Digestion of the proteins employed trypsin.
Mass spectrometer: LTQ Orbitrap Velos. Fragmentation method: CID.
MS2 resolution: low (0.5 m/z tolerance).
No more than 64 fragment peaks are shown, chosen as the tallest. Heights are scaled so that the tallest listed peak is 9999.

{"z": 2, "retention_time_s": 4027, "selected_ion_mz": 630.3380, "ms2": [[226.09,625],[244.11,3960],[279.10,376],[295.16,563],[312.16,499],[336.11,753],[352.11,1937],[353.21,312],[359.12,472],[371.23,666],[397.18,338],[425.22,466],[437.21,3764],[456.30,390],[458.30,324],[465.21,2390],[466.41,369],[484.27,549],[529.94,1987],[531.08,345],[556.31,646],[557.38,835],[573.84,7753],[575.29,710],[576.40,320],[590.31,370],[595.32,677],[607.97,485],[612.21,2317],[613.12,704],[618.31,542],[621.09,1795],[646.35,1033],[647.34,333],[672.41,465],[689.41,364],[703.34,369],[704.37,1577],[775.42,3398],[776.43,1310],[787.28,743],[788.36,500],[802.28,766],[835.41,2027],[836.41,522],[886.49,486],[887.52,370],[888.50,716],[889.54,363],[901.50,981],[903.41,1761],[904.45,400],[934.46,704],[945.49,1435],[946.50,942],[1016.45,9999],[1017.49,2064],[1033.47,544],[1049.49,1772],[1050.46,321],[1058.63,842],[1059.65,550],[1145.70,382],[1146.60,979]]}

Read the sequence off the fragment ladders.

The neutral mass of the precursor (m/z 630.3380, 2+) is 1258.661 Da.

y series, read from the C-terminus, starting from water plus a proton (19.018):
y2 244.11: +225.09 = a gap that fits K/Q + P (order open)
y3 359.12: +115.01 = D
y4 458.30: +99.18 = V
y5 557.38: +99.08 = V
y6 704.37: +146.99 = F
y7 835.41: +131.04 = M
y8 934.46: +99.05 = V
y9 1049.49: +115.03 = D
y10 1146.60: +97.11 = P
What remains between the final y ion and the whole peptide (MH+)? 113.07 = L/I

b-ion series, N-terminus onward, starting at 1.007 (a proton):
b 425.22: +424.21 = a gap, left open
b 556.31: +131.09 = M
b 703.34: +147.03 = F
b 802.28: +98.94 = V
b 901.50: +99.22 = V
b 1016.45: +114.95 = D
Remaining mass between the last b ion and MH+ - H2O: 225.21 = a gap that fits K/Q + P (order open)

So far the sequence reads LPDVMFVVD(225.09 Da), with masses in place of the unread parts. Read L as L or I.

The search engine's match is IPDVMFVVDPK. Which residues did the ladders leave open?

PK accounts for the 225.09 gap (calc. 225.148).
The whole peptide comes to 1258.663 Da, against 1258.661 measured.

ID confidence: 0.99
Fragment assignments:
* 1016.45 = b9
* 573.84 = y10^2+
* 244.11 = y2
* 1017.49 = b9 isotope
* 835.41 = y7
* 621.09 = precursor-H2O^2+
* 1049.49 = y9
* 704.37 = y6
* 901.50 = b8
* 1146.60 = y10
* 557.38 = y5
* 802.28 = b7
* 934.46 = y8
* 556.31 = b5
* 226.09 = y2-H2O
* 836.41 = y7 isotope
* 359.12 = y3
* 425.22 = b4
* 279.10 = y5^2+
* 703.34 = b6
* 397.18 = a4
* 458.30 = y4
* 1050.46 = y9 isotope